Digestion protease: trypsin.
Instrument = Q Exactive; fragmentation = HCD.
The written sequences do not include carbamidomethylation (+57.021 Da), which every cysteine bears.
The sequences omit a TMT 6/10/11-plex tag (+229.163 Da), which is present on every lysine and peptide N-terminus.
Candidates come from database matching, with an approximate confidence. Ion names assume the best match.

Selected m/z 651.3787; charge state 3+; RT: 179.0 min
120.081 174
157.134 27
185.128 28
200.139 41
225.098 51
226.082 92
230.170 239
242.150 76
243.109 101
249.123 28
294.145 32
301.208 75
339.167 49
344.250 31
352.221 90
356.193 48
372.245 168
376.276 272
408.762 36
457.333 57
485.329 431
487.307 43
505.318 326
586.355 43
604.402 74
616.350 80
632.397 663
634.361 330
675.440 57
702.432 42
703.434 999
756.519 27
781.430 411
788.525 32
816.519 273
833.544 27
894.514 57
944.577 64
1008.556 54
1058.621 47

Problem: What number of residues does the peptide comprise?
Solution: Peptide length = 13 residues.

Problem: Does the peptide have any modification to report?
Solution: None.

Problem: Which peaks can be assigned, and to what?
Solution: 376.276: y_1 +K, 505.318: y_2 +E, 634.361: y_3 +E, 781.430: y_4 +F, 894.514: y_5 +L, 1008.556: y_6 +N, 301.208: b_1 +A, 372.245: b_2 +A, 485.329: b_3 +L, 632.397: b_4 +F, 703.434: b_5 +A, 816.519: b_6 +L, 944.577: b_7 +Q, 1058.621: b_8 +N, 487.307: y_2-18, 616.350: y_3-18, 344.250: a_2, 457.333: a_3, 604.402: a_4, 675.440: a_5, 788.525: a_6, 157.134: internal-AL-28, 185.128: internal-AL, 242.150: internal-LQ, 243.109: internal-QN, 356.193: internal-LQN, 120.081: imm(F), 230.170: tag ion

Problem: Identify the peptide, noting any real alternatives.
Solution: AALFALQNLFEEK - near certain

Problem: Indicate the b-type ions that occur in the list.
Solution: b1, b2, b3, b4, b5, b6, b7 and b8.

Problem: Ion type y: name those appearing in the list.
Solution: y1, y2, y3, y4, y5 and y6.